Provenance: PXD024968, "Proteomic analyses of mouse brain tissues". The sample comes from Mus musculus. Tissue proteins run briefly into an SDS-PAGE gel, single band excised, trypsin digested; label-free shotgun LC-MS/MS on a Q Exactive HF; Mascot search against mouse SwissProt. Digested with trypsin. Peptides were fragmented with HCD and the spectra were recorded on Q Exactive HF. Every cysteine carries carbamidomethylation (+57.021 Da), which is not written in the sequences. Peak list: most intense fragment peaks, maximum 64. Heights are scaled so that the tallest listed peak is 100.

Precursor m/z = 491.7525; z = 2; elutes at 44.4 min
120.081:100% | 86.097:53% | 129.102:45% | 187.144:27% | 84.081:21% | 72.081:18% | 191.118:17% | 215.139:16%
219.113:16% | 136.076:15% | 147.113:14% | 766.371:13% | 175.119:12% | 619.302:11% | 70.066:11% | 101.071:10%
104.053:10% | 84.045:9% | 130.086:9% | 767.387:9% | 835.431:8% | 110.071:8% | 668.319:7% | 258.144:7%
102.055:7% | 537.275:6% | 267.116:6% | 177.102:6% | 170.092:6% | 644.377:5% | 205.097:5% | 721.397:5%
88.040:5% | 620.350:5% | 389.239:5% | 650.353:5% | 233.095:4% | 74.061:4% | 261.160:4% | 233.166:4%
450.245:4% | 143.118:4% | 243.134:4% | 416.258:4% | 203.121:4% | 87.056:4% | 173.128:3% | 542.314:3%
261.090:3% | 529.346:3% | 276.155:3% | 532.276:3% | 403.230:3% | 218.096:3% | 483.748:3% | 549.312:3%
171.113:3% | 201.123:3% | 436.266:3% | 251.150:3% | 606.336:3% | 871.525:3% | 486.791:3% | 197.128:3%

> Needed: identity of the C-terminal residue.
K (lysine).

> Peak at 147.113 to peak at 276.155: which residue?
Difference 129.042, in line with glutamate (E) (residue mass 129.043).

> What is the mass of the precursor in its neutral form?
With 1.00728 as the proton mass, (m/z − 1.00728) × 2 = 981.490 Da.

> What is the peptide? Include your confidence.
FGQNFLEK
Match probability: 99%

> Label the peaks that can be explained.
84.045: immonium E-H2O
84.081: immonium K-NH3
86.097: immonium L/I
87.056: immonium N
101.071: immonium Q
102.055: immonium E
120.081: immonium F
129.102: y1-H2O
130.086: y1-NH3
147.113: y1
177.102: a2
205.097: b2
258.144: y2-H2O
276.155: y2
389.239: y3
650.353: y5
835.431: y7